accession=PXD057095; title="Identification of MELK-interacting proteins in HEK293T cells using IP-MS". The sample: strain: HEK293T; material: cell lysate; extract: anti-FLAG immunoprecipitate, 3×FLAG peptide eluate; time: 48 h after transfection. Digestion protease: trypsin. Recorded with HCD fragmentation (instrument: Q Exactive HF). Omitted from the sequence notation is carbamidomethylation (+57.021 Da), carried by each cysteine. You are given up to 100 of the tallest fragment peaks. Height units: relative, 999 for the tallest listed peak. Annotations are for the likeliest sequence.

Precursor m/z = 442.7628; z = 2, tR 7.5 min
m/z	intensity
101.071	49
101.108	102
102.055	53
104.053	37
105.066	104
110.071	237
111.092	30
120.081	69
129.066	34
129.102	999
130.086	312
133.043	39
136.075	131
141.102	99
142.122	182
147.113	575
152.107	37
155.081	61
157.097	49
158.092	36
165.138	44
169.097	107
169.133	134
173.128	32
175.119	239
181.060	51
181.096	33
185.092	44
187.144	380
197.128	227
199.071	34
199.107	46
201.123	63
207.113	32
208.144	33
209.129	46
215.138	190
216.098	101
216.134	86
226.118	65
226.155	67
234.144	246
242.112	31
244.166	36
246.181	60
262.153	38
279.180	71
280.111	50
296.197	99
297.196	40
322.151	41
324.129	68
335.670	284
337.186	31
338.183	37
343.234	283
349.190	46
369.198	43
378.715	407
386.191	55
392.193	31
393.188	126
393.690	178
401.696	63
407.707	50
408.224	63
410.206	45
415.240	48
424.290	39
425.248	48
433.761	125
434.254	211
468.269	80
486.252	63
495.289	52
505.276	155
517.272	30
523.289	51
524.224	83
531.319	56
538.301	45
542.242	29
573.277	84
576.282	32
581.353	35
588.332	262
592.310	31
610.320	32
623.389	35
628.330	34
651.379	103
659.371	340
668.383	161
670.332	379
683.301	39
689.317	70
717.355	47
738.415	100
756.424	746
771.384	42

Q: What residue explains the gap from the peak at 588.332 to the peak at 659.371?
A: Taking the difference yields 71.039, in agreement with alanine (A), residue mass 71.037.

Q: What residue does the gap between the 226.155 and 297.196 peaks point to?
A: Observed difference: 71.041. Matching residue: alanine (A). Residue mass: 71.037.

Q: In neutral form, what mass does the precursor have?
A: From (m/z − 1.00728) × 2 we get 883.511 Da.

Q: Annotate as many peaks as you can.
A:
147.113,y1+
234.144,y2+
434.254,y4+
531.319,y5+
588.332,y6+
659.371,y7+
756.424,y8+
378.715,y8++
226.155,b2+
297.196,b3+
538.301,b6+
651.379,b7+
738.415,b8+
129.102,y1-H2O+
130.086,y1-NH3+
216.134,y2-H2O+
208.144,b2-H2O+
209.129,b2-NH3+
279.180,b3-H2O+
337.186,b4-NH3+
169.097,b4-NH3++
101.108,a1+
623.389,a7+
433.761,prec-H2O++
226.118,internal PAG
242.112,internal GPS
523.289,internal PAGPSI

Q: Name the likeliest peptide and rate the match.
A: KPAGPSISK 0.99

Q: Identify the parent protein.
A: Myosin light chain 6B (MYL6B, P14649), residues 11 to 19.